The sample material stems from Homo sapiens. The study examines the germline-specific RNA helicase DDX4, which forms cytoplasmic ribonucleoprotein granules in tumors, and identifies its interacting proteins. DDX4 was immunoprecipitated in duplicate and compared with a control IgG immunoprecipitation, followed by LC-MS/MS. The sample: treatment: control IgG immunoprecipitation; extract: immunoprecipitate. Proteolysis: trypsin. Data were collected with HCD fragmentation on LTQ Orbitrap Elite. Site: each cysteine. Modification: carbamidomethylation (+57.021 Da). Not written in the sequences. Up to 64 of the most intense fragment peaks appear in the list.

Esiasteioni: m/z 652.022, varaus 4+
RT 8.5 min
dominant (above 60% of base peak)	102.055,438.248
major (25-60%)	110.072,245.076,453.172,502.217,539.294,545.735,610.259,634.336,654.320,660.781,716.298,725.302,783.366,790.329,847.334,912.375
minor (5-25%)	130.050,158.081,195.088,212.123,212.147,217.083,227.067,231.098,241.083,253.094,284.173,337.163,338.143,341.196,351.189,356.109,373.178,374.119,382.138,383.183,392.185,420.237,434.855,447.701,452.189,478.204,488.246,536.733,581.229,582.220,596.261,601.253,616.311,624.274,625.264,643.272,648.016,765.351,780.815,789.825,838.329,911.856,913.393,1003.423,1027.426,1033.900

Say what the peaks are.
102.055 imm. E, 438.248 y4, 610.259 b10²⁺, 725.302 b12²⁺, 654.320 y6, 660.781 b11²⁺, 783.366 y7, 847.334 b14²⁺, 110.072 imm. H, 539.294 y5, 716.298 b12-H2O²⁺, 502.217 b8²⁺, 245.076 ED internal, 545.735 b9²⁺, 790.329 b13²⁺ 13C, 1027.426 y9, 789.825 b13²⁺, 536.733 b9-H2O²⁺, 217.083 ES internal, 601.253 b10-H2O²⁺, 838.329 b14-H2O²⁺, 643.272 y11²⁺, 911.856 b15²⁺, 356.109 EED-H2O internal, 195.088 b2, 373.178 b6²⁺, 231.098 ET internal, 284.173 y2, 765.351 y7-H2O, 488.246 b4, 447.701 y8-H2O²⁺, 616.311 b5, 392.185 y7²⁺, 227.067 ED-H2O internal, 1003.423 b8, 420.237 y4-H2O, 341.196 y3, 780.815 b13-H2O²⁺, 374.119 EED internal, 351.189 b3, 383.183 y7-H2O²⁺, 1033.900 b17²⁺

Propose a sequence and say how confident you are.
1. GHRHQEEESETEEDEEDTPGHK (prob. 99%)

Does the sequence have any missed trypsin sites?
1 missed, following R3.